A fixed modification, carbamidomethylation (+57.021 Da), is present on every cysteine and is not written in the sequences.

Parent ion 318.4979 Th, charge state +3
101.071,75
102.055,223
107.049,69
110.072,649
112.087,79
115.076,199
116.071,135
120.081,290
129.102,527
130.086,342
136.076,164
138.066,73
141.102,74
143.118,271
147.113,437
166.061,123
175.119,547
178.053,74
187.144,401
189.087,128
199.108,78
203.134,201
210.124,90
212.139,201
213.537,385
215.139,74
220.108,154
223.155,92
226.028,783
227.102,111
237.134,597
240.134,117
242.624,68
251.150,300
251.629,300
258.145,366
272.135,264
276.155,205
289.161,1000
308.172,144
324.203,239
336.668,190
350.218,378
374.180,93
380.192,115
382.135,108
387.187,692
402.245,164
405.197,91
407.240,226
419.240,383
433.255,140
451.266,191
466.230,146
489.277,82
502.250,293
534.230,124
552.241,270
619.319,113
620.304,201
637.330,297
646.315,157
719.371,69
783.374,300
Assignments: 175.119 -> y_1, 289.161 -> y_2, 402.245 -> y_3, 646.315 -> y_5, 783.374 -> y_6, 308.172 -> b_3, 552.241 -> b_5, 272.135 -> y_2-NH3, 534.230 -> b_5-H2O, 143.118 -> a_2, 380.192 -> int(LHE), 382.135 -> int(HED), 102.055 -> immonium E, 110.072 -> immonium H, 112.087 -> immonium R-NH3
Leading candidate: GLHEDLNR, probability 98%
PTMs: none
Molecular formula: C39H64N14O14
Theoretical neutral mass: 952.4726 Da
Precursor mass error: -0.8 ppm
Matched intensity: 29%
Backbone bonds with an ion: 5 of 7
Observed mass: 952.472 Da
Termini: one end was not made by the enzyme
Order taken from the database: G1-L2, E4-D5

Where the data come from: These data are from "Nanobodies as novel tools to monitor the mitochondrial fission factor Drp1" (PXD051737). Origin (species): Homo sapiens. Experimental condition: strain: U2OS; material: cell lysate pull-down (bound fraction); extract: nanotrap immunoprecipitation. Proteolysis: trypsin. Data acquired on Q Exactive HF. Processing: isotope clusters collapsed and converted to charge 1; other peaks left as measured.